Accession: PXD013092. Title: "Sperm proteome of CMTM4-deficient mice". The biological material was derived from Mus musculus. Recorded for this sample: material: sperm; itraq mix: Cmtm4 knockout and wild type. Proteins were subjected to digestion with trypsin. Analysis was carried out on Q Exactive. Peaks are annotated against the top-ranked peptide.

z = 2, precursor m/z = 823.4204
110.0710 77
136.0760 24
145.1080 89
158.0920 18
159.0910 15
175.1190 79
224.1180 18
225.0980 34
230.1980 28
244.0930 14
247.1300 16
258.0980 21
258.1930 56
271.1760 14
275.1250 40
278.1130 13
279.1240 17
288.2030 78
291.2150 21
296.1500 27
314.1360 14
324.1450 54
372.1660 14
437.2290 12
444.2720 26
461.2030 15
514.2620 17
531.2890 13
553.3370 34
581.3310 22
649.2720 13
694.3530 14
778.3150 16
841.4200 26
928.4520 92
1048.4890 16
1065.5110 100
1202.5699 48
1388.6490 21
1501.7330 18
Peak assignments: imm. H (110.0710), imm. Y (136.0760), intact tag (145.1080), y1-NH3 (158.0920), imm. W (159.0910), y1 (175.1190), internal HS (225.0980), a1 (230.1980), internal NE (244.0930), internal HH-CO (247.1300), b1 (258.1930), y2-NH3 (271.1760), internal HH (275.1250), internal YN (278.1130), y2 (288.2030), internal WH-CO (296.1500), internal WH (324.1450), internal HSF (372.1660), b2 (444.2720), internal WHH (461.2030), y4-NH3 (514.2620), y4 (531.2890), a3 (553.3370), b3 (581.3310), y5 (694.3530), y6 (841.4200), y7 (928.4520), y8-NH3 (1048.4890), y8 (1065.5110), y9 (1202.5699), y10 (1388.6490)
Proposed peptides:
* (+144.10)-IWHHSFYNELR (99%)
Theoretical neutral mass: 1644.8283 Da; Share of listed intensity explained: 88%; Backbone bonds with an ion: 9 of 10